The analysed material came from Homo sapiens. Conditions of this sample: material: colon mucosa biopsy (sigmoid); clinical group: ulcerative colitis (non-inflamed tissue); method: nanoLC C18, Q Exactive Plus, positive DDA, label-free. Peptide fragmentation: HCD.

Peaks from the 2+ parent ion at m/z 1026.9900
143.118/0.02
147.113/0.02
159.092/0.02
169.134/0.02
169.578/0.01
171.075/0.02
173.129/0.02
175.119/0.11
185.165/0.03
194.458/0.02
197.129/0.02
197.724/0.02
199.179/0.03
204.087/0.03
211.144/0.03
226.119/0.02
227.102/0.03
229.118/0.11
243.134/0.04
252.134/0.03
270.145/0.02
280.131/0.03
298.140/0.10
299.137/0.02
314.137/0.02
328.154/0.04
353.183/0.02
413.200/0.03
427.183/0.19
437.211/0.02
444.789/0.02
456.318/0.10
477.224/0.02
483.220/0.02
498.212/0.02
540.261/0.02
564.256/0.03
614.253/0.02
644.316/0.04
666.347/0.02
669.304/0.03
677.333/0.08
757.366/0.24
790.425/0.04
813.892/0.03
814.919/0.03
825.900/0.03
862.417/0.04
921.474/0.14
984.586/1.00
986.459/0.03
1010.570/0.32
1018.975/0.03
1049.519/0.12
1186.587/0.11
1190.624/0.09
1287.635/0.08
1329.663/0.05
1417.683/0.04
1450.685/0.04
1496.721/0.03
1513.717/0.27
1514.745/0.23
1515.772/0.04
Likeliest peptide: [-17.0265]-QSVELPETHQMLLQTC[+57.0215]R - probable, 90%
Mods: cyclisation to pyroglutamate on the N-terminus and carbamidomethylation on C16
Chemical formula: C86H141N25O29S2
Calculated mass: 2051.9768 Da
Explained intensity: 37%
Organism: Homo sapiens
Marked peaks:
175.12 y1+
564.26 y4+
677.33 y5+
790.43 y6+
921.47 y7+
1049.52 y8+
1186.59 y9+
1287.64 y10+
644.32 y10++
1513.72 y12+
757.37 y12++
298.14 b3+
427.18 b4+
540.26 b5+
1496.72 y12-NH3+
280.13 b3-H2O+
986.46 b9-H2O+
171.08 a2+
270.15 a3+
498.21 internal THQM